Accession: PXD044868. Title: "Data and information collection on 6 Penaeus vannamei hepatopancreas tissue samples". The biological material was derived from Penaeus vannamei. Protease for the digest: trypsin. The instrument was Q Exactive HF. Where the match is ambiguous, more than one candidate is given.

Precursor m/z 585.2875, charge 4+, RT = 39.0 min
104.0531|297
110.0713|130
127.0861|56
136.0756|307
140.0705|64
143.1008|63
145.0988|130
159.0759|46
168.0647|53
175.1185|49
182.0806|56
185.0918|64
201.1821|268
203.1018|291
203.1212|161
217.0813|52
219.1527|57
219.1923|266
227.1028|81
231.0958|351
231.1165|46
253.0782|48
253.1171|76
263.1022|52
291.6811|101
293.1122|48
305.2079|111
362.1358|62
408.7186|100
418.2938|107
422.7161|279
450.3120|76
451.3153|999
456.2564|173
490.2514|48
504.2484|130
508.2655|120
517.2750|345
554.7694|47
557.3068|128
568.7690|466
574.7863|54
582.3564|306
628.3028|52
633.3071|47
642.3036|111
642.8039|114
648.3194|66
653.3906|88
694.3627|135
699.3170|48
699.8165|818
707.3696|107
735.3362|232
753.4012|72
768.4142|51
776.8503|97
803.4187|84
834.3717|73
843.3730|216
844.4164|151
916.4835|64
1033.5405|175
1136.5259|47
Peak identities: 451.3153 y(1)+, 582.3564 y(2)+, 291.6811 y(2)++, 653.3906 y(3)+, 768.4142 y(4)+, 418.2938 b(1)+, 707.3696 b(3)+, 844.4164 b(4)+, 422.7161 b(4)++, 504.2484 b(5)++, 1136.5259 b(6)+, 568.7690 b(6)++, 642.3036 b(7)++, 699.8165 b(8)++, 735.3362 b(9)++, 843.3730 b(11)++, 633.3071 b(7)-H2O++, 776.8503 b(10)-H2O++, 834.3717 b(11)-H2O++, 217.0813 TD internal, 263.1022 FD internal, 293.1122 YE internal, 104.0531 imm M, 110.0713 imm H, 136.0756 imm Y, 642.8039 b(7)++ M+1
Interpretation: (+304.21)-LC(+57.02)EHYEFDATDAMK(+304.21)
Probability correct: 99%
Modifications: an iTRAQ 8-plex tag on the N-terminus, carbamidomethylation on C2 and an iTRAQ 8-plex tag on K14; Calculated monoisotopic mass: 2337.1231 Da; Error: -0.9 ppm; Share of listed intensity explained: 56%; Cleavages seen: 12 of 13; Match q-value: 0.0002; Observed mass: 2337.121 Da; Specificity: one end was not made by the enzyme